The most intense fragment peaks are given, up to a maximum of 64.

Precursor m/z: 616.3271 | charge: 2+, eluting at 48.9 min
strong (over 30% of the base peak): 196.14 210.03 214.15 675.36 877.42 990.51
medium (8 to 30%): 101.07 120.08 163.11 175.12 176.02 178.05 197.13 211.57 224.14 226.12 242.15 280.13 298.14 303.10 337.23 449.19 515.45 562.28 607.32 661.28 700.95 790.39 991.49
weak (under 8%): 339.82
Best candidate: QIISDLLC[+57.0215]NR [0.99]
Theoretical neutral mass: 1230.6391 Da | Error: +0.5 ppm | Bonds covered: 7 of 9 | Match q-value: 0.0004 | Measured neutral mass: 1230.640 Da | Order not shown by the fragments: Q1-I2, C8-N9
Peaks accounted for:
mz,ion
990.51,y8
877.42,y7
214.15,a2
675.36,y5
607.32,precursor-H2O++
562.28,y4
790.39,y6
449.19,y3
224.14,b2-H2O
242.15,b2
101.07,a1
337.23,b3-H2O
175.12,y1

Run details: The digesting enzyme was trypsin. Acquisition: HCD on Q Exactive.